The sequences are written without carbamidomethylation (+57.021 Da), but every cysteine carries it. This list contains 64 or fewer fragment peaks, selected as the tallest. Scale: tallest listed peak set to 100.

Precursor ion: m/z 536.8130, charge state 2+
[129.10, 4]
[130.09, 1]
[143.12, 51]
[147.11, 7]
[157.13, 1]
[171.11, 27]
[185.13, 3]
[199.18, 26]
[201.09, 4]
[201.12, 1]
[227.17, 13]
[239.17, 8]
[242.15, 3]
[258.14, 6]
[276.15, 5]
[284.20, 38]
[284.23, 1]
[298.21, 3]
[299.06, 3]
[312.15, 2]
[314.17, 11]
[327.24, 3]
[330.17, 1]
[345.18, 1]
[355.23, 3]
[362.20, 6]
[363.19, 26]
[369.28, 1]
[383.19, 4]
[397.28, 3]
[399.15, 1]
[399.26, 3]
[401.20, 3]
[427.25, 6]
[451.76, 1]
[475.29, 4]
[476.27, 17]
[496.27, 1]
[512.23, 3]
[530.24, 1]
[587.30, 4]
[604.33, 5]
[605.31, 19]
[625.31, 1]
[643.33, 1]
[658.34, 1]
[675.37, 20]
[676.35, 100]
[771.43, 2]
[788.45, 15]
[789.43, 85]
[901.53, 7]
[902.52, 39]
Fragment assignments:
147.11 y1
276.15 y2
363.19 y3
476.27 y4
605.31 y5
676.35 y6
789.43 y7
902.52 y8
451.76 y8++
171.11 b2
284.20 b3
397.28 b4
129.10 y1-H2O
130.09 y1-NH3
258.14 y2-H2O
345.18 y3-H2O
587.30 y5-H2O
658.34 y6-H2O
330.17 y6-NH3++
143.12 a2
369.28 a4
157.13 internal-LA-CO
185.13 internal-LA
199.18 internal-II-CO
201.09 internal-AE
201.12 internal-IS
227.17 internal-II
298.21 internal-ILA
314.17 internal-LAE
401.20 internal-AEIS
427.25 internal-ILAE
Leading candidate: GIILAEISQ(+0.98)K
P(correct): 99%
Not ruled out: n/a
Mass error: -5.7 ppm
Intensity explained: 84%
Protein match: UPF0193 protein EVG1 (C22orf23, Q9BZE7)
Position in protein: 186-195
Taxon: Homo sapiens
Order not fixed by the main ion series: G1-I2

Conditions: Species of origin: Homo sapiens. Digestion was done with trypsin. Tandem mass spectra were obtained by HCD.